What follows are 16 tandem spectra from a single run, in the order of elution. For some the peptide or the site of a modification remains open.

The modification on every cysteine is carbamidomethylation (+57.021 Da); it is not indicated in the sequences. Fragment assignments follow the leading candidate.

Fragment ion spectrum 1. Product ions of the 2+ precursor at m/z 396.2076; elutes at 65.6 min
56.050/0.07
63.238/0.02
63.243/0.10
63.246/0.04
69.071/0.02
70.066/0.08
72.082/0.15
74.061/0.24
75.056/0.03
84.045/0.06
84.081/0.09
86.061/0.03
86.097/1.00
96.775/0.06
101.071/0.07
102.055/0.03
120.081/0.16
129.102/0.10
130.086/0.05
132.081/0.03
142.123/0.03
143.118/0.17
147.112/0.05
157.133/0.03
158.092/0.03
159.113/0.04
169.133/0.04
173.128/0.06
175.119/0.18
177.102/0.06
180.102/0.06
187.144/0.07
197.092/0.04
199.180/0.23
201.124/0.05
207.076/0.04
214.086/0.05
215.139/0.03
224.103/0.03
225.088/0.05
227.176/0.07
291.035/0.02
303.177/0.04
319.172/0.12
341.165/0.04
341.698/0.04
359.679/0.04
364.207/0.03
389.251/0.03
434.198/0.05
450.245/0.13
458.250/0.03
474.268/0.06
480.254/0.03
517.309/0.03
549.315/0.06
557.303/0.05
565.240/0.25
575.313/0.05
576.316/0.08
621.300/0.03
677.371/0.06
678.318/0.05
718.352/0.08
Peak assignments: 175.119 (y1 +R) | 319.172 (y3 +GS) | 434.198 (y4 +D) | 565.240 (y5 +M) | 678.318 (y6 +L) | 227.176 (b2 +IL) | 158.092 (y1-17) | 199.180 (a2) | 86.097 (immonium L/I)
Rank 1: ILMDGSR (leaning, 80%)

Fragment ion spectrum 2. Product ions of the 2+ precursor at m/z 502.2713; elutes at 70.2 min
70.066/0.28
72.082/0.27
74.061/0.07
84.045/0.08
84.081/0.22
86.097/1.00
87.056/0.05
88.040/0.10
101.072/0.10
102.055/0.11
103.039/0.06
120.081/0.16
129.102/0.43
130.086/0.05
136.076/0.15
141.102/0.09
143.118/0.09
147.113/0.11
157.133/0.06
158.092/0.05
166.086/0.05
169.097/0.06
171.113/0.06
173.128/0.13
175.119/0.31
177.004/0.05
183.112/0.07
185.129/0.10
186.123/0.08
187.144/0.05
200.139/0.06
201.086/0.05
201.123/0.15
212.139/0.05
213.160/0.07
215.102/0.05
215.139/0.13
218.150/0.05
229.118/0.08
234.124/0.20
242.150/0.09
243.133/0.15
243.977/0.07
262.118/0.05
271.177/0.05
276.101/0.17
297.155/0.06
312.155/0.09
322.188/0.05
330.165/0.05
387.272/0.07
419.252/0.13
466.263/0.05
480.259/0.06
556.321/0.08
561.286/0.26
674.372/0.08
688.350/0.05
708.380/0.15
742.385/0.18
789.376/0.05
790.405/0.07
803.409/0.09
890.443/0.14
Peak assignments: 147.113 (y1 +K) | 561.286 (y5) | 674.372 (y6 +L) | 803.409 (y7 +E) | 890.443 (y8 +S) | 201.123 (b2 +LS) | 330.165 (b3 +E) | 129.102 (y1-18) | 130.086 (y1-17) | 183.112 (b2-18) | 312.155 (b3-18) | 173.128 (a2) | 70.066 (immonium P) | 74.061 (immonium T) | 84.045 (immonium E-18) | 84.081 (immonium K-17) | 86.097 (immonium L/I) | 102.055 (immonium E)
Rank 1: LSELPESTK (fairly confident, 85%)

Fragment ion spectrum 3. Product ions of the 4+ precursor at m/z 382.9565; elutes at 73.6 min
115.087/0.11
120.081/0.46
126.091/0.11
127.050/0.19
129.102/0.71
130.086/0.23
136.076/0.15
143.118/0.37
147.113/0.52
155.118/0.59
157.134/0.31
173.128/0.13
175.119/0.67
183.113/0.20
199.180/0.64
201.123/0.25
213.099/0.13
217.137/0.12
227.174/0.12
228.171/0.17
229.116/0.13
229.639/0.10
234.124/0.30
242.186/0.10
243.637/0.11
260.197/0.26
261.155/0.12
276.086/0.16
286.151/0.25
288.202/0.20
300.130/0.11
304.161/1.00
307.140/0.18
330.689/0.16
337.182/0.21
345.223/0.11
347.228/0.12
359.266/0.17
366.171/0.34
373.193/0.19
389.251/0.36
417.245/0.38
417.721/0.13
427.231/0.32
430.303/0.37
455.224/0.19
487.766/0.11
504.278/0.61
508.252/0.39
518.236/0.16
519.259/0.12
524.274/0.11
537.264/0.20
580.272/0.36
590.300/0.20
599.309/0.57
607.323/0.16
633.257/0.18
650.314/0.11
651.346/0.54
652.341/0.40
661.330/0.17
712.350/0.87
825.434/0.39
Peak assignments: -
Rank 1: no reliable match

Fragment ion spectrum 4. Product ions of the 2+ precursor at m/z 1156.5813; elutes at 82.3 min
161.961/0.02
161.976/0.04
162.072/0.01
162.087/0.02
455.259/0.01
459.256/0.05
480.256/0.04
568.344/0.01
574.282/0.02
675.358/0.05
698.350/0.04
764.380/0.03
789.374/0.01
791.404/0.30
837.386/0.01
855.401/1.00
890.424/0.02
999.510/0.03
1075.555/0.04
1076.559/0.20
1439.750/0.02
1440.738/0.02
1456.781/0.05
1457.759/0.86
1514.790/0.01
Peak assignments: -
Rank 1: no confident match

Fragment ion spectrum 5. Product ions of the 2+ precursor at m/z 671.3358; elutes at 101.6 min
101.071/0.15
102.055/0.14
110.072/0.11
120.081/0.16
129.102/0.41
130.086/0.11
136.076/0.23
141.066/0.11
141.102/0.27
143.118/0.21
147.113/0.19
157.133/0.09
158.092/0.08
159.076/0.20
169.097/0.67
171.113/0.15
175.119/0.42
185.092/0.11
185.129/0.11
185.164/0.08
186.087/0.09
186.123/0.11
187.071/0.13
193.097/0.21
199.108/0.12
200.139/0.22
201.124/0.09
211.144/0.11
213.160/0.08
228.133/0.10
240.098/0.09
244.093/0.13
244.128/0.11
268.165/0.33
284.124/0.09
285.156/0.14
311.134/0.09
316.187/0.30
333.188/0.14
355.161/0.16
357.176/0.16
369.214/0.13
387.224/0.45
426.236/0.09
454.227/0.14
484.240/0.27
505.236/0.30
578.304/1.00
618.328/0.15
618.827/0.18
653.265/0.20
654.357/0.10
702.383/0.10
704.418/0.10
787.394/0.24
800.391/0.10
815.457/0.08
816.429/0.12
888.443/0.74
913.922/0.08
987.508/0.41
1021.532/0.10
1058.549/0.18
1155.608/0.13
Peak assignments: 175.119 (y1 +R) | 787.394 (y7) | 888.443 (y8 +T) | 987.508 (y9 +V) | 1058.549 (y10 +A) | 1155.608 (y11 +P) | 578.304 (y11^2) | 187.071 (b2 +GE) | 284.124 (b3 +P) | 355.161 (b4 +A) | 454.227 (b5 +V) | 158.092 (y1-17) | 654.357 (y6-18) | 159.076 (a2) | 426.236 (a5) | 268.165 (int. PAV) | 369.214 (int. PAVT) | 484.240 (int. PAVTD) | 102.055 (immonium E)
Rank 1: GEPAVTDPATLDR (fairly confident, 95%)

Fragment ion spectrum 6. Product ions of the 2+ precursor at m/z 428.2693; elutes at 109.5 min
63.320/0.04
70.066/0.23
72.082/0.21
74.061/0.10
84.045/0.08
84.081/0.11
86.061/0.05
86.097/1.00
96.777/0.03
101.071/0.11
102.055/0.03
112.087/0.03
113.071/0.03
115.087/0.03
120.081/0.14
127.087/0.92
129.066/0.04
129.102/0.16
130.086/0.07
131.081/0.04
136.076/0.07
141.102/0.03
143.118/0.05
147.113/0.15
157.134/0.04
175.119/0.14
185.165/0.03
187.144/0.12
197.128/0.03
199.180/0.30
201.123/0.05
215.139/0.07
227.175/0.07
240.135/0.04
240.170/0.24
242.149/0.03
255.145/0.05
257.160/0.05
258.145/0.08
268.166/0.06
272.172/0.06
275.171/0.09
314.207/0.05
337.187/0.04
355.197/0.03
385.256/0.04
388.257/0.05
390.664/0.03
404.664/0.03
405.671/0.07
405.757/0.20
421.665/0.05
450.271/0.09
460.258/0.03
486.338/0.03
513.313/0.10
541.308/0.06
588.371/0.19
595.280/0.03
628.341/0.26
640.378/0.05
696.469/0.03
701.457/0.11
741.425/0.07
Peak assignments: 147.113 (y1 +K) | 275.171 (y3 +GA) | 388.257 (y4 +L) | 201.123 (b2 +TV) | 314.207 (b3 +L) | 129.102 (y1-18) | 130.086 (y1-17) | 257.160 (y3-18) | 258.145 (y3-17) | 450.271 (b5-18) | 74.061 (a1) | 242.149 (int. LGA) | 268.166 (int. LPG) | 70.066 (immonium P) | 72.082 (immonium V) | 84.081 (immonium K-17) | 86.097 (immonium L/I)
Rank 1: TVLPGLGAK (leaning, 65%)

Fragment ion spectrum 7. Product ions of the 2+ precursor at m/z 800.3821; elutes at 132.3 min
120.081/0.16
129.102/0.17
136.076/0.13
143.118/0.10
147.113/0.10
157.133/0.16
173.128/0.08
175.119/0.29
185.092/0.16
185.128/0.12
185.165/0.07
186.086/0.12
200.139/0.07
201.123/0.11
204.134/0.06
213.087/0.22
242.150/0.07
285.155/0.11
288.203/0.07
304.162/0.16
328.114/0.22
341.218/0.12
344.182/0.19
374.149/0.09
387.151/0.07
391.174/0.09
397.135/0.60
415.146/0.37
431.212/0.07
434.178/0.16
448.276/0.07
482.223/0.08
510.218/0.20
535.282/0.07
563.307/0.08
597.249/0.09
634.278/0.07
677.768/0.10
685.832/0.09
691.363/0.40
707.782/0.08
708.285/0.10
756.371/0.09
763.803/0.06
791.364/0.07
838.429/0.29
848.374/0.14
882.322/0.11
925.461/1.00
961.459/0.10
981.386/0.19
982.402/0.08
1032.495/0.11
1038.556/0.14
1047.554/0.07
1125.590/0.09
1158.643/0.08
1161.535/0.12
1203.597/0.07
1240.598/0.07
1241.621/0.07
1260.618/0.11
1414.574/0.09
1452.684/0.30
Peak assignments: -
Rank 1: no peptide assigned

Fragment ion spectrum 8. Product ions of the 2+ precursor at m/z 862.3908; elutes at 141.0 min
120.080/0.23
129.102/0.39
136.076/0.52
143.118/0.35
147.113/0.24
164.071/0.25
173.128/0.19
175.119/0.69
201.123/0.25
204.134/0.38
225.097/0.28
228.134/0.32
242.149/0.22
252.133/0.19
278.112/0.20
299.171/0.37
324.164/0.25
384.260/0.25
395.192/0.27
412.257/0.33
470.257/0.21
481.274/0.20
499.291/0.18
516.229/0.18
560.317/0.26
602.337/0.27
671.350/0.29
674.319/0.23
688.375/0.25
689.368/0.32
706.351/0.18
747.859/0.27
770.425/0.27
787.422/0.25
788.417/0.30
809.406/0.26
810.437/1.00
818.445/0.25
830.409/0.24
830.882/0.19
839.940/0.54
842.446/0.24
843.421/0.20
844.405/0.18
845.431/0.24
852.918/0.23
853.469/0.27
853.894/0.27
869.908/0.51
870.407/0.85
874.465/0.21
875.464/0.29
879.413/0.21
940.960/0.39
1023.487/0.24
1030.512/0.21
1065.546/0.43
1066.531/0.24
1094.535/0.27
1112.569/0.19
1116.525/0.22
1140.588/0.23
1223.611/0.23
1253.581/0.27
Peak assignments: -
Rank 1: no peptide assigned

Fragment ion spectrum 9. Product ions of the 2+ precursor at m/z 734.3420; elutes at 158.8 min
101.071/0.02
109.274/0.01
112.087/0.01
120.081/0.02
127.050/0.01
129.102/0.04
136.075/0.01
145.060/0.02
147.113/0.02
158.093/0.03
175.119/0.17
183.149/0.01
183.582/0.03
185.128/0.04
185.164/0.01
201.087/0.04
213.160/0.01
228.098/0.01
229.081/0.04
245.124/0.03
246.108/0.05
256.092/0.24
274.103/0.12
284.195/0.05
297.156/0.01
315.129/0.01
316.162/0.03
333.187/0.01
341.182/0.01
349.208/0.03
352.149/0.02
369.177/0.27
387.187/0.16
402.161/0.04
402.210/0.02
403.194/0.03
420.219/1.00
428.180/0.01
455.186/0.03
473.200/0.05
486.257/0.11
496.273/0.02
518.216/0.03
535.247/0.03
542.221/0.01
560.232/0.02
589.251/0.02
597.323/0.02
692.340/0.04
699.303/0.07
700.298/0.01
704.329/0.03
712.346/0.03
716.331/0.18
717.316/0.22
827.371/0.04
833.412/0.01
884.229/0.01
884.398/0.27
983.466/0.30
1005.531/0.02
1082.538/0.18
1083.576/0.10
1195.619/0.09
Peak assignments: -
Rank 1: none found

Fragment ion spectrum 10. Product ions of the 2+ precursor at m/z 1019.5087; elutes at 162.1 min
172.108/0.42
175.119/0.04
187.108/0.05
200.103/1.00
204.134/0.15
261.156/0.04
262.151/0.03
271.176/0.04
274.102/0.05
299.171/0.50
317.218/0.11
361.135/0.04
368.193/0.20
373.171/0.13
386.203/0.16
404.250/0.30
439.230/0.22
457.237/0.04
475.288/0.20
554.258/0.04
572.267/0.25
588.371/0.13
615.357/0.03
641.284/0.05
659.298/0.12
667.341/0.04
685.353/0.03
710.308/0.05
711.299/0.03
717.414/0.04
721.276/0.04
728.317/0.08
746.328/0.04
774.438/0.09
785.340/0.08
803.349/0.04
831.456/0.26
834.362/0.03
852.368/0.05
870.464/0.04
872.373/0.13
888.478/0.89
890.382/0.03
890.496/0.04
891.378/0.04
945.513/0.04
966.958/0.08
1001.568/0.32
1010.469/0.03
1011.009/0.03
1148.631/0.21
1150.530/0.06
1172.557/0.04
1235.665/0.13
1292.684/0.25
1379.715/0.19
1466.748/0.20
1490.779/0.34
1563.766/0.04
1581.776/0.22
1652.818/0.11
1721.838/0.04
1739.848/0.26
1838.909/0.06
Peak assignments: -
Rank 1: no peptide assigned

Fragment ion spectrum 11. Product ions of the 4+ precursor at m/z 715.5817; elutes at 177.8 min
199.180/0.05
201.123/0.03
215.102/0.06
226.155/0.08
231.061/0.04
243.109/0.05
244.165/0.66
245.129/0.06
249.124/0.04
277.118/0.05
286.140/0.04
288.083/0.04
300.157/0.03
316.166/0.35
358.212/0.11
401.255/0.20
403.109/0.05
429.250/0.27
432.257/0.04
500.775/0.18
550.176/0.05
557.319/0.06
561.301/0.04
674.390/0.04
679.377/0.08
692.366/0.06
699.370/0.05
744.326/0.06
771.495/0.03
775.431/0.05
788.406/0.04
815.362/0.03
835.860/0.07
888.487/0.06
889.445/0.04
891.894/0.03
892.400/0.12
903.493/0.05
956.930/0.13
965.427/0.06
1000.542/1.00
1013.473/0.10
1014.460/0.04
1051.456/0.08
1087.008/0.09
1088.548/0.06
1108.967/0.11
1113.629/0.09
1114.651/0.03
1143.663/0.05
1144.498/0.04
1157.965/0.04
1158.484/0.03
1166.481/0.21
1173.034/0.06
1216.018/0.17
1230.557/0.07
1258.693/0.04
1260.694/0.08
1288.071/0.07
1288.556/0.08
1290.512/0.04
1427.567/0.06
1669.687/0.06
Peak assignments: -
Rank 1: not identified
Part of the spectrum fits: APFLPQTLEGLSR (2+, m/z 714.90): 316.166 (b3) | 429.250 (b4) | 432.257 (y4) | 561.301 (y5) | 775.431 (y7) | 903.493 (y8) | 1000.542 (y9) | 1113.629 (y10) | 1260.694 (y11)

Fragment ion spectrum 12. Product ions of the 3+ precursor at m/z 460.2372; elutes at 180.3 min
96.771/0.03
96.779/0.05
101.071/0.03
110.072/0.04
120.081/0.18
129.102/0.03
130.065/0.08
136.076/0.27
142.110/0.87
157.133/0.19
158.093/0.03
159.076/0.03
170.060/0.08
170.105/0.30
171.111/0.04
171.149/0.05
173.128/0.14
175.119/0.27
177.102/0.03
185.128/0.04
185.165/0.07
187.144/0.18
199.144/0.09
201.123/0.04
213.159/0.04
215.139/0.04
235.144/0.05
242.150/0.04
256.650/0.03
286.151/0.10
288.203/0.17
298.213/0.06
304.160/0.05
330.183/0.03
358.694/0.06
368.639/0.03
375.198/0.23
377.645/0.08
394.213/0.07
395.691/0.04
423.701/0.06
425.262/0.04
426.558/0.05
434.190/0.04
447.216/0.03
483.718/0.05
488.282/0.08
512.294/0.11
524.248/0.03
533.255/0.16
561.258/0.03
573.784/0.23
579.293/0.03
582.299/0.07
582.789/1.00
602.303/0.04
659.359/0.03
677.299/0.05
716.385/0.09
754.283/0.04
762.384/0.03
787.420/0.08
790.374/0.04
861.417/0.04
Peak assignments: -
Rank 1: unidentified

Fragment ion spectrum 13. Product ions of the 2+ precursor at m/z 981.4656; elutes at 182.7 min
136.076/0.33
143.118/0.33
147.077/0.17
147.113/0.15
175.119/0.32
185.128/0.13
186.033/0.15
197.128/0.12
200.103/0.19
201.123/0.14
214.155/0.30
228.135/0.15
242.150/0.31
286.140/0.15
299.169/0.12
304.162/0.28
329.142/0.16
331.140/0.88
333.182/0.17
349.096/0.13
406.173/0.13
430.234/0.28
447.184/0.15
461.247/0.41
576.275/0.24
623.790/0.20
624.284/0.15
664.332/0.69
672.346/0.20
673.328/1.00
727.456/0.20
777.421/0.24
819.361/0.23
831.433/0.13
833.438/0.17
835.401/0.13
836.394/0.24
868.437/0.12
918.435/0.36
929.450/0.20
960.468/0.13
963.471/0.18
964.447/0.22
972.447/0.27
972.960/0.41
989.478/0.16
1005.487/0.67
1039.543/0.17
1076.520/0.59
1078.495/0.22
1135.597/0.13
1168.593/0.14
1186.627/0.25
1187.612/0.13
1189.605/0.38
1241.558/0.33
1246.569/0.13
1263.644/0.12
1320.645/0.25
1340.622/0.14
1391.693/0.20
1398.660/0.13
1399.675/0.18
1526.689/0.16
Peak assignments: -
Rank 1: none found

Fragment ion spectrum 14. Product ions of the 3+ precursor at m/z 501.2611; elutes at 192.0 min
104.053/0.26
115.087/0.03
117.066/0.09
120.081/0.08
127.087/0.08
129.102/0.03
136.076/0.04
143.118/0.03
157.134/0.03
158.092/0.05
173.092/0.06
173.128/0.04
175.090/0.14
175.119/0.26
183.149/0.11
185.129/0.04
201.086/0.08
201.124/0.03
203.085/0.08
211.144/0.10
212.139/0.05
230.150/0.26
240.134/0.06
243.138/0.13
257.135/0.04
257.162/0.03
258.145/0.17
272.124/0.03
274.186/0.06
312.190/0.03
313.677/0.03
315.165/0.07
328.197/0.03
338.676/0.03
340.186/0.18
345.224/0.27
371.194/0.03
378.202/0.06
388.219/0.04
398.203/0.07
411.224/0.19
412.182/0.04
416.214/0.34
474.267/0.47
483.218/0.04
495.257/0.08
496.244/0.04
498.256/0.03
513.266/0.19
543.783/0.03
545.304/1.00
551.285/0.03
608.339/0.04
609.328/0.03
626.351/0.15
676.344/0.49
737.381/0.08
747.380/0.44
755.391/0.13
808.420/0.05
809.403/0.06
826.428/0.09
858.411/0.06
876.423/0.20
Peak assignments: -
Rank 1: not identified

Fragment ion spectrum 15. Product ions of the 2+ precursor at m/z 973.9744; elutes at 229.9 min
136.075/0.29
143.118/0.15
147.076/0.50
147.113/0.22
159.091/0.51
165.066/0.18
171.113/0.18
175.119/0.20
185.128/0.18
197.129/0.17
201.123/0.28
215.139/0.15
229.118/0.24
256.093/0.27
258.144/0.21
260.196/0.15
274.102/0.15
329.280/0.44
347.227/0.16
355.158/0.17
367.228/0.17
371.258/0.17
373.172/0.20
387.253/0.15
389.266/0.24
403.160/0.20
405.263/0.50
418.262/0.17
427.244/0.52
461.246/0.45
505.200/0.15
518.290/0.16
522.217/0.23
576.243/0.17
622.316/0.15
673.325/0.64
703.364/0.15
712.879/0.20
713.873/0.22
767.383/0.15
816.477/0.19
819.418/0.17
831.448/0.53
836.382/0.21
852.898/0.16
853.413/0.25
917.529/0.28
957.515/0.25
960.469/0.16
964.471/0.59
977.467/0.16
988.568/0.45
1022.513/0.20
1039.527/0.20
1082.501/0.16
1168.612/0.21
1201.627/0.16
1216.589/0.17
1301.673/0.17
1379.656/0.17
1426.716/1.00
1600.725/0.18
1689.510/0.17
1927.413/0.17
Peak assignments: -
Rank 1: no reliable match

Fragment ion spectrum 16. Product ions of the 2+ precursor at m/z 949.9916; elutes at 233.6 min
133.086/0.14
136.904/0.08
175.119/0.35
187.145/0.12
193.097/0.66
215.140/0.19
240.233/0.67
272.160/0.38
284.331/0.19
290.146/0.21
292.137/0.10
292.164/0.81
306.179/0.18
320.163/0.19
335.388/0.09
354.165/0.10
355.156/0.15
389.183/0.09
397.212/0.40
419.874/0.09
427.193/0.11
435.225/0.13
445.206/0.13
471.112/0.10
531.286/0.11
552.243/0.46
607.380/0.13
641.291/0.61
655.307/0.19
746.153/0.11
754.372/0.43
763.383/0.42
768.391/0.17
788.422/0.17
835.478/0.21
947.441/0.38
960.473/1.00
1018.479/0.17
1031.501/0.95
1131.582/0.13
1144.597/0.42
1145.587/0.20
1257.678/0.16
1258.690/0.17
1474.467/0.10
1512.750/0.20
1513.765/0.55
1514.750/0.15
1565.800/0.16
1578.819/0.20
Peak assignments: -
Rank 1: unknown

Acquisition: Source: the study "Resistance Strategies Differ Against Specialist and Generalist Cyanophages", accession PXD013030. Recorded for this sample: organism: Synechococcus; treatment: cyanophage infection. Digestion of the proteins employed trypsin. The spectra come from Q Exactive, and fragmentation was by HCD.